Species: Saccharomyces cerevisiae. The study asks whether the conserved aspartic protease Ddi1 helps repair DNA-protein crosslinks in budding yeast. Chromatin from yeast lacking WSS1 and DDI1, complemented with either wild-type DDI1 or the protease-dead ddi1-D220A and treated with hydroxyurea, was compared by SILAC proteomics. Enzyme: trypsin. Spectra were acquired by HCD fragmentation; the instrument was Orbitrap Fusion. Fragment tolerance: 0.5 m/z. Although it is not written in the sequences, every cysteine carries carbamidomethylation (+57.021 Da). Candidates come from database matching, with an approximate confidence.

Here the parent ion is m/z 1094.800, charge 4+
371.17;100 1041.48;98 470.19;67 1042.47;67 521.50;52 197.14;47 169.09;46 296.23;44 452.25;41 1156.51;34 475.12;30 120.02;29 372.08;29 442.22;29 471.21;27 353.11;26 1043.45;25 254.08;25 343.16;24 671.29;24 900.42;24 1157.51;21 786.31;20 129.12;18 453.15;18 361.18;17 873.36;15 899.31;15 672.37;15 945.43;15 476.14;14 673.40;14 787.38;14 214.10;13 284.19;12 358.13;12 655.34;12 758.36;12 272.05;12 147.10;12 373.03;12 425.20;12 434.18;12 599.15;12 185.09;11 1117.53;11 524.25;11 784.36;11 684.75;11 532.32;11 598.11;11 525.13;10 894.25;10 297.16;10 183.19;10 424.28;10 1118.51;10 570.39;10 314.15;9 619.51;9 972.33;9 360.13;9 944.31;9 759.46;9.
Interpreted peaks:
147.10	y1 +K
361.18	y3 +TL
524.25	y4 +Y
671.29	y5 +F
786.31	y6 +D
873.36	y7 +S
1156.51	y10 +DPA
272.05	b3 +SSP
371.17	b4 +V
470.19	b5 +V
254.08	b3-H2O
353.11	b4-H2O
452.25	b5-H2O
442.22	a5
343.16	y3-H2O or a4
521.50	y9^2+ or b10^2+
944.31	b9 or y8
1041.48	y9 or b10
120.02	imm F
372.08	b4 M+1
471.21	b5 M+1
1157.51	y10 M+1
Suggested sequence: SSPVVPFDDPTLLFANAGMNQYKPIFLGTVDPASDFYTLK
Estimated confidence: high, 90%
Chemical formula: C204H303N45O60S
Calculated mass: 4375.1763 Da
Share of listed intensity explained: 51%
Bond coverage: 10 of 39
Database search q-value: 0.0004
Protein match: Alanine--tRNA ligase, mitochondrial (ALA1, P40825)
Location: 57-96
Neutral mass: 4375.171 Da
Order not shown by the fragments: S1-P3, P6-V30, D31-A33, T38-L39